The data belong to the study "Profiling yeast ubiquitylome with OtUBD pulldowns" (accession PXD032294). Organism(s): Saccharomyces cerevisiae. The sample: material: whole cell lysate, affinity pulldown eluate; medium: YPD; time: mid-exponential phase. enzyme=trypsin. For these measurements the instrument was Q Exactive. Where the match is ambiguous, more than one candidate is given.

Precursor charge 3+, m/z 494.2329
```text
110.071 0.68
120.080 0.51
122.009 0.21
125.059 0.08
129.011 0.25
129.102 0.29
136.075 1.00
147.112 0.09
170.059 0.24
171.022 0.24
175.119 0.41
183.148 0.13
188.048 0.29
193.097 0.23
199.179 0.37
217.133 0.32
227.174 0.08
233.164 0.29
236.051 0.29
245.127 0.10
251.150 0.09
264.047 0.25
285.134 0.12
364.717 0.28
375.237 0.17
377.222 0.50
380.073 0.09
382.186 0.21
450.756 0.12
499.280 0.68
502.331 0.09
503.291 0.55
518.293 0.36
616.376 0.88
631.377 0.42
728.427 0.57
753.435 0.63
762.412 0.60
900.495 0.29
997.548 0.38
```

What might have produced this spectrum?
NC[Methylthio]GYPFHLQISR - 99%

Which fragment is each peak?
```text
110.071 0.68 imm H
120.080 0.51 imm F
122.009 0.21 ?
125.059 0.08 ?
129.011 0.25 ?
129.102 0.29 ?
136.075 1.00 imm Y
147.112 0.09 ?
170.059 0.24 ?
171.022 0.24 ?
175.119 0.41 y1
183.148 0.13 ?
188.048 0.29 ?
193.097 0.23 ?
199.179 0.37 ?
217.133 0.32 ?
227.174 0.08 ?
233.164 0.29 ?
236.051 0.29 a2
245.127 0.10 y2-NH3
251.150 0.09 int HL
264.047 0.25 b2
285.134 0.12 int FH
364.717 0.28 ?
375.237 0.17 y3
377.222 0.50 y6 2+
380.073 0.09 ?
382.186 0.21 int PFH
450.756 0.12 y7 2+
499.280 0.68 y8 2+
502.331 0.09 ?
503.291 0.55 y4
518.293 0.36 ?
616.376 0.88 y5
631.377 0.42 ?
728.427 0.57 ?
753.435 0.63 y6
762.412 0.60 ?
900.495 0.29 y7
997.548 0.38 y8
```

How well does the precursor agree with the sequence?
The mass error is +1.2 ppm, as the calculated m/z is 494.2323.

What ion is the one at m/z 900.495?
The peak at m/z 900.495 comes from y7, that is, the last 7 residues (FHLQISR), charge 1+.

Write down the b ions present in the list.
b2.